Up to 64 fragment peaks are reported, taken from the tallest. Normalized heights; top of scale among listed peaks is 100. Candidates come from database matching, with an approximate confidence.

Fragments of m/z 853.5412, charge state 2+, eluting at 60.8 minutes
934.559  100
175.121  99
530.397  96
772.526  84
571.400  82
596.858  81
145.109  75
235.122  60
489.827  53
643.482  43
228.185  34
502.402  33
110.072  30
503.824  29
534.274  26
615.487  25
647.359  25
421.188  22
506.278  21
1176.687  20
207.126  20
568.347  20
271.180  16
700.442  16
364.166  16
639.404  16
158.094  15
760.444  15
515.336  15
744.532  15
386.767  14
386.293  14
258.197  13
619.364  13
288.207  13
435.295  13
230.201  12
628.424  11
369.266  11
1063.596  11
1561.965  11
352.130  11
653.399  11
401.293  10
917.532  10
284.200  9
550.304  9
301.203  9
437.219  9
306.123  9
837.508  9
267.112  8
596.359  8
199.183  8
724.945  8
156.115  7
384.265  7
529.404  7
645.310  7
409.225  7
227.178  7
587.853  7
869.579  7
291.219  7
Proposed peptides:
  [iTRAQ4plex]-LK[iTRAQ4plex]LEPHEGLLLR - 90%
Mods: an iTRAQ 4-plex tag on the N-terminus and an iTRAQ 4-plex tag on K2
Formula: C73[13C]6H136N20[15N]2O19
Calculated mass: 1705.0494 Da
Matched intensity: 81%
Source protein: Amino acid transporter heavy chain SLC3A2 (SLC3A2, P08195)
Residues: 614-625
Species: Homo sapiens
Observed mass: 1705.068 Da
Peak labels: 934.559 y8; 175.121 y1; 530.397 b2; 772.526 b4; 571.400 y5; 596.858 b8(2+); 145.109 cleaved tag; 235.122 internal PH; 643.482 b3; 502.402 a2; 110.072 imm H; 503.824 b6(2+); 534.274 internal PHEGL; 615.487 a3; 647.359 internal PHEGLL; 421.188 internal PHEG; 1176.687 y10; 207.126 internal PH-CO; 568.347 b7(2+); 271.180 y2-NH3; 700.442 y6; 364.166 internal EPH; 158.094 y1-NH3; 515.336 internal K[iTRAQ4plex]LE; 744.532 a4; 386.293 internal K[iTRAQ4plex]L; 258.197 b1; 288.207 y2; 230.201 a1; 1063.596 y9; 653.399 b9(2+); 401.293 y3; 917.532 y8-NH3; 284.200 internal GLL; 437.219 internal HEGL; 837.508 y7; 267.112 internal HE; 199.183 internal LL-CO; 724.945 y11(2+); 384.265 y3-NH3; 227.178 internal LL; 587.853 b8-H2O(2+); 869.579 b5

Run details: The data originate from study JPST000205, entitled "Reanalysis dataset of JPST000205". Material from Homo sapiens was analysed. Proteolysis was carried out with trypsin. The data come from LTQ Orbitrap Velos.